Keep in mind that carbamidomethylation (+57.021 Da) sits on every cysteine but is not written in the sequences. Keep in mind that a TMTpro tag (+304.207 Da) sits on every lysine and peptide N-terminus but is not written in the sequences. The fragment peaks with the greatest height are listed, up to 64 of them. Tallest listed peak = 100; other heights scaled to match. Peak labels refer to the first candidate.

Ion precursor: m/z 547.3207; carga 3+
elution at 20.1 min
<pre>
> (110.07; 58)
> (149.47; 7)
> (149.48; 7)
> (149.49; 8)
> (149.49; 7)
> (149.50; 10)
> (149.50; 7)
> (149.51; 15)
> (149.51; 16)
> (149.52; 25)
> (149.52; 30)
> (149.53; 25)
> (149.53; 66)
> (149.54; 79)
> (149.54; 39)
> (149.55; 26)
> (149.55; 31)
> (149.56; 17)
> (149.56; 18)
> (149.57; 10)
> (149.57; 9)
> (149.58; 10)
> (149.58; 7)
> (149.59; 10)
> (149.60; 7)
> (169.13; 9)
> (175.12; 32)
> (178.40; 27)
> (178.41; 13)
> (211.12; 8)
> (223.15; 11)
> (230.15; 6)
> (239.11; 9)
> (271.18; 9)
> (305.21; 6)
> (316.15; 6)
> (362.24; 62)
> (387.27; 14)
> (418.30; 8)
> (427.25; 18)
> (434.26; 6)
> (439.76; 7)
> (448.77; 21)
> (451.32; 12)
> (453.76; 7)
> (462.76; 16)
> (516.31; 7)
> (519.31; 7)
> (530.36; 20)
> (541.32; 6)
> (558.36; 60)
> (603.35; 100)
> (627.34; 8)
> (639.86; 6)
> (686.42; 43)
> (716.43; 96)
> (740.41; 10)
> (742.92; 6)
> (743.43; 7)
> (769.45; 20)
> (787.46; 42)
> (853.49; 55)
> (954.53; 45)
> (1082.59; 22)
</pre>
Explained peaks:
Imm-H: 110.07
y1: 175.12
internal-TH-CO: 211.12
internal-TH: 239.11
y2-NH3: 271.18
whole tag: 305.21
internal-SEV: 316.15
b1: 362.24
y3: 387.27
y7²⁺: 427.25
b6-H2O²⁺: 453.76
b6²⁺: 462.76
y4: 516.31
b7²⁺: 519.31
a3: 530.36
p-H2O³⁺: 541.32
b3: 558.36
y5: 603.35
b9²⁺: 627.34
y11²⁺: 639.86
b4: 686.42
y6: 716.43
b5-H2O: 769.45
b5: 787.46
y7: 853.49
y8: 954.53
y9: 1082.59
Shortlist:
#1 GPVQTHISEVIR (0.99)
Modified residues: only the fixed ones | Chemical formula: C66[13C]7H123N19[15N]2O21 | Theoretical neutral mass: 1638.9378 Da | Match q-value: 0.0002 | Stretches of unproven order: P2-V3, V10-I11

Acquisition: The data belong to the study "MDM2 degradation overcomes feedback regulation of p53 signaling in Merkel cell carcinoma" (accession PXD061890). The material is from Homo sapiens. Enzyme: trypsin. Instrument used: Orbitrap Fusion Lumos. Fragmentation used: HCD.